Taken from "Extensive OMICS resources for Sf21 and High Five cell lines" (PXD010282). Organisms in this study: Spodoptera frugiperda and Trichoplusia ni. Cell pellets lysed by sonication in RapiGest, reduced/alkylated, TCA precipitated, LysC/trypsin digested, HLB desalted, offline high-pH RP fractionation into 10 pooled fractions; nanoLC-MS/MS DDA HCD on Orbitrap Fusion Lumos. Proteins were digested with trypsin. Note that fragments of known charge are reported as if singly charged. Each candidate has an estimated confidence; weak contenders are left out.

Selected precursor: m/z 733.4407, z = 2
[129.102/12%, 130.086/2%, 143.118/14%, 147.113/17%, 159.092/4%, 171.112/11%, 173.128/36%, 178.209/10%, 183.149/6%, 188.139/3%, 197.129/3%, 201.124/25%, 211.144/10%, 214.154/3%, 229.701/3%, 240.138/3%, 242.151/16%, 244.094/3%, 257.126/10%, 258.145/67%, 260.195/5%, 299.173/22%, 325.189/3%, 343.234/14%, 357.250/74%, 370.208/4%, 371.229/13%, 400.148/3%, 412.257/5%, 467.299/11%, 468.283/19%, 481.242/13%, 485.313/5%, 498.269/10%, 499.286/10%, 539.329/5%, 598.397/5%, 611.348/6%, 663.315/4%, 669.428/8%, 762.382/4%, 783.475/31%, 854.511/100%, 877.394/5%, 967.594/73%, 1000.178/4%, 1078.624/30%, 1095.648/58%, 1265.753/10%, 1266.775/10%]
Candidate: SLGLQIANALQPIK - 99%
Mods: none; Elemental formula: C66H116N18O19; Precursor mass error: +0.3 ppm; Explained intensity: 89%; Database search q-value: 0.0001
Peak annotations: 854.511 is y8; 357.250 is y3; 967.594 is y9; 258.145 is b3; 1095.648 is y10; 173.128 is a2; 783.475 is y7; 1078.624 is y10-NH3; 201.124 is b2; 299.173 is int. GLQ; 468.283 is y4-NH3; 147.113 is y1; 242.151 is int. LQ; 343.234 is a4; 143.118 is int. LG-CO; 371.229 is b4; 129.102 is y1-H2O; 467.299 is y4-H2O; 171.112 is int. LG; 499.286 is b5; 1265.753 is y12; 257.126 is int. ANA; 211.144 is int. PI; 669.428 is y6; 183.149 is int. PI-CO; 412.257 is int. LGLQ; 598.397 is y5; 485.313 is y4; 260.195 is y2; 370.208 is int. IANA; 214.154 is int. LQ-CO; 240.138 is b3-H2O; 130.086 is y1-NH3